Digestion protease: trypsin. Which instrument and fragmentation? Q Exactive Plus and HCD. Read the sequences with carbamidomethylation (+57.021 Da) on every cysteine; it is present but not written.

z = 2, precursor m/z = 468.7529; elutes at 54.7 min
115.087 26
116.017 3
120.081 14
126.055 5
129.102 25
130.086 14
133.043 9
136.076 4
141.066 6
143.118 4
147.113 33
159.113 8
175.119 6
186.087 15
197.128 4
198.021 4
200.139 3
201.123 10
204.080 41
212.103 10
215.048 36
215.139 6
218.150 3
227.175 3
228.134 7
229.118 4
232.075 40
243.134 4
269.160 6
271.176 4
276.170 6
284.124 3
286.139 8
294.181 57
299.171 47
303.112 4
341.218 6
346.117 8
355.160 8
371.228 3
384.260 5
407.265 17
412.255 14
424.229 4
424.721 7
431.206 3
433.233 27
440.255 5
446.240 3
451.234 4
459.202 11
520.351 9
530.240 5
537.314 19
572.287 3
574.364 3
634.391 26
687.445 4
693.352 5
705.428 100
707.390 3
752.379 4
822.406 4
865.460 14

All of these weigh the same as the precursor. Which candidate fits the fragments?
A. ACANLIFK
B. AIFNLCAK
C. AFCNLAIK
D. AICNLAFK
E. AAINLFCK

Answer: A (ACANLIFK). For the b and y ions, the match counts are 11 for A, 6 for B, 3 for C, 7 for D and 3 for E.

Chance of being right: 99%
Fragment annotation: 120.081 immonium F, 129.102 y1-H2O, 130.086 y1-NH3, 133.043 immonium C(cam), 147.113 y1, 186.087 int(AN), 200.139 int(NL-CO), 204.080 a2, 227.175 int(LI), 228.134 int(NL), 232.075 b2, 276.170 y2-H2O, 294.181 y2, 299.171 int(ANL), 303.112 b3, 341.218 int(NLI), 346.117 int(CAN), 407.265 y3, 412.255 int(ANLI), 424.721 y7-NH3++, 433.233 y7++, 459.202 int(CANL), 520.351 y4, 530.240 b5, 634.391 y5, 705.428 y6, 865.460 y7